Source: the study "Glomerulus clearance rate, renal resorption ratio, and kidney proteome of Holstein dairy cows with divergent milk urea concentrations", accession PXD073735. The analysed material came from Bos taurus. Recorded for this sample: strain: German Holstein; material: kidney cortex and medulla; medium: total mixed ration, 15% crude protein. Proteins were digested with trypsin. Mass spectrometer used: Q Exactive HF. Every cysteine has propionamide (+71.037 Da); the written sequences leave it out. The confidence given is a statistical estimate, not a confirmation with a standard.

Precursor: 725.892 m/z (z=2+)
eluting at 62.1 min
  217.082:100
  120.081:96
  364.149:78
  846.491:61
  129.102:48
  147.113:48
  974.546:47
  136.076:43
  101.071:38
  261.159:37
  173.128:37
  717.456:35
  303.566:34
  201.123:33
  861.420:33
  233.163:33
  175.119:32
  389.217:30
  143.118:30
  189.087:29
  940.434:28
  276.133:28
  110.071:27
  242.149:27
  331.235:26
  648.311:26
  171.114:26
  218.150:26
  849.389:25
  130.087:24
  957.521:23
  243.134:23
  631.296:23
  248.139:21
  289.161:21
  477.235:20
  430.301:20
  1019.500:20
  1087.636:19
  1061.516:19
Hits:
1. SEFLQESSLVLAK	99%
Explained intensity: 64%
Bond coverage: 9 of 12
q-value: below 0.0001
Protein match: Tetratricopeptide repeat protein 7B (TTC7B, G3N047)
Taxon: Bos taurus
Measured neutral mass: 1449.769 Da
Fragment ions: 101.071 (immonium Q); 120.081 (immonium F); 129.102 (y1-H2O); 130.087 (y1-NH3); 147.113 (y1); 189.087 (a2); 201.123 (y2-NH3); 217.082 (b2); 218.150 (y2); 233.163 (internal FL-CO); 242.149 (internal LQ); 261.159 (internal FL); 331.235 (y3); 364.149 (b3); 389.217 (internal FLQ); 430.301 (y4); 477.235 (b4); 717.456 (y7); 846.491 (y8); 957.521 (y9-NH3); 974.546 (y9); 1087.636 (y10)